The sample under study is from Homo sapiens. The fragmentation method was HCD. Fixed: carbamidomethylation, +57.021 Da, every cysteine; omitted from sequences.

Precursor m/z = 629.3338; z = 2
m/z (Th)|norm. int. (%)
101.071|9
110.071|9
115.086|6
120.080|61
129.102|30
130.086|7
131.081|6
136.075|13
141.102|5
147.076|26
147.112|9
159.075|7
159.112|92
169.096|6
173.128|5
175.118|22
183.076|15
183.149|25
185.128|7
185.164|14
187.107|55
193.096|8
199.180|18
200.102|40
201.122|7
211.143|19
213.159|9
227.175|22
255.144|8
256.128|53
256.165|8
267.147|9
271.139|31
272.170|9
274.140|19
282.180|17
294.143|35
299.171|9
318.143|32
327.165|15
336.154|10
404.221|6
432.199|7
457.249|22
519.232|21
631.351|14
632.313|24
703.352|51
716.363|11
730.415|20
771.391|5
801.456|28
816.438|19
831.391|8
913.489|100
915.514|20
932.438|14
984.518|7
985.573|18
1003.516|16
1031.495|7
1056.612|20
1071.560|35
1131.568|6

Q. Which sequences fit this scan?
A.
* SVSAPLALSCPR 99%

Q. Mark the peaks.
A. y_8 913.489; a_2 159.112; b_2 187.107; b_3-H2O 256.128; y_6 703.352; y_10 1071.560; int PL-CO 183.149; y_5 632.313; y_1 175.118; y_8 2+ 457.249; y_4 519.232; b_3 274.140; int PL 211.143; y_7 816.438; int APL 282.180; b_4-H2O 327.165; y_2 272.170; y_2-NH3 255.144; y_3 432.199; int LS 201.122; int SA 159.075; int LA 185.128; y_9 984.518; b_2-H2O 169.096; int SA-CO 131.081; int LS-CO 173.128

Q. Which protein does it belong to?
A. LIM domain-containing protein 1 (LIMD1, Q9UGP4), residues 296 to 307.